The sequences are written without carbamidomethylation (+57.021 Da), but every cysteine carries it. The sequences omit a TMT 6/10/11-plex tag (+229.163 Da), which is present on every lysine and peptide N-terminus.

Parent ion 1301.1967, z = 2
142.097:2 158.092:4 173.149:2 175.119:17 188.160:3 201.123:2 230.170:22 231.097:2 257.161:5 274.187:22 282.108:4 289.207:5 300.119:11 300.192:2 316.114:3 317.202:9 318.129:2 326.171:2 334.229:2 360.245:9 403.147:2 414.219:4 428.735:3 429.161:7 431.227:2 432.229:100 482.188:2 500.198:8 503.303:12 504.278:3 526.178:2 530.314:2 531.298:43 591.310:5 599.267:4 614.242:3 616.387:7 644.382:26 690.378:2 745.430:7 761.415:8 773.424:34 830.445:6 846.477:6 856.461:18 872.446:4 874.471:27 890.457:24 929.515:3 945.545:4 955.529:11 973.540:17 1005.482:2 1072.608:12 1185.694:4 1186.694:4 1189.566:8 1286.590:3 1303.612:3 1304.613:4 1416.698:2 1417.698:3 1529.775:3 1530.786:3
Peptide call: SDVLETVVLINPSDEAVSTEVR [99%]
Modified residues: only the fixed ones
Monoisotopic mass: 2600.3748 Da
Share of listed intensity explained: 93%
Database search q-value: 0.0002
Precursor neutral mass: 2600.379 Da
Order taken from the database: P12-S13, T19-E20
Ion assignments: 158.092 y1-17 | 175.119 y1 | 201.123 internal TV | 230.170 tag ion | 231.097 internal ET | 257.161 y2-17 | 274.187 y2 | 282.108 internal PSD-18 | 289.207 a1 | 300.119 internal PSD | 300.192 internal TVV | 316.114 internal DEA | 317.202 b1 | 318.129 internal STE | 403.147 internal SDEA | 414.219 b2-18 | 429.161 internal PSDE | 432.229 b2 | 500.198 internal PSDEA | 503.303 a3 | 504.278 y4 | 531.298 b3 | 591.310 y5 | 599.267 internal PSDEAV | 616.387 a4 | 644.382 b4 | 690.378 y6 | 745.430 a5 | 761.415 y7 | 773.424 b5 | 846.477 a6 | 856.461 b6-18 | 872.446 y8-18 | 874.471 b6 | 890.457 y8 | 945.545 a7 | 955.529 b7-18 | 973.540 b7 | 1005.482 y9 | 1072.608 b8 | 1185.694 b9 | 1186.694 b9 M+1 | 1189.566 y11 | 1286.590 y12-17 | 1303.612 y12 | 1304.613 y12 M+1 | 1416.698 y13 | 1417.698 y13 M+1 | 1529.775 y14 | 1530.786 y14 M+1

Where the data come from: Biological source: Rattus norvegicus. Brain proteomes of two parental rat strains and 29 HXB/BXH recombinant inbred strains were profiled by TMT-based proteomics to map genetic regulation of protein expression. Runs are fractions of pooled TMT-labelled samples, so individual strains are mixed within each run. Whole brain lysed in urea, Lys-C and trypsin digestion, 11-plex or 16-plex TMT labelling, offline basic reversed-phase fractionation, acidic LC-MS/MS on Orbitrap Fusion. Sample details: material: whole brain. enzyme=trypsin. Fragmentation: HCD; instrument: Orbitrap Fusion.